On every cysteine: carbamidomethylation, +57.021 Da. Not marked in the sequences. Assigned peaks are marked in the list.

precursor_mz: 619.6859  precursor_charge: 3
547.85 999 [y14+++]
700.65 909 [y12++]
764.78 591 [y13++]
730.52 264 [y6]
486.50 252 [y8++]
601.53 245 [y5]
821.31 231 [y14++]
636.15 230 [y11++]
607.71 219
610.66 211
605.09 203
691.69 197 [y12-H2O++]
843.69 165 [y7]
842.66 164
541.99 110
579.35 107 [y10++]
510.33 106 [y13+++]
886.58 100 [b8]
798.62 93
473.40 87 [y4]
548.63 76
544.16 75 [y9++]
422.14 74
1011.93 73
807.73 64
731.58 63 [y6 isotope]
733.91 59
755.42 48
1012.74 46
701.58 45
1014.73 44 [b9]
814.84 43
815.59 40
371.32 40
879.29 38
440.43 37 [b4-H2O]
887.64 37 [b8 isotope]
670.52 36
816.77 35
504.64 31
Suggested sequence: TDIKEIADKIEQGIKR
Est. probability: 0.99
Molecular formula: C80H141N23O27
Calculated monoisotopic mass: 1856.0367 Da
Error: -0.5 ppm
Bond coverage: 11 of 15
Protein match: ATP-dependent 6-phosphofructokinase (pfkA, A6QHN3)

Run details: Sampled organism(s): Staphylococcus aureus subsp. aureus str. Newman. Recorded for this sample: strain: Newman; material: cells; medium: chemically defined medium without methionine; treatment: methionine addition after methionine deprivation; dose: 10 mM methionine. Digestion of the proteins employed trypsin. Fragments were measured at unit resolution, so match them within 0.5 m/z.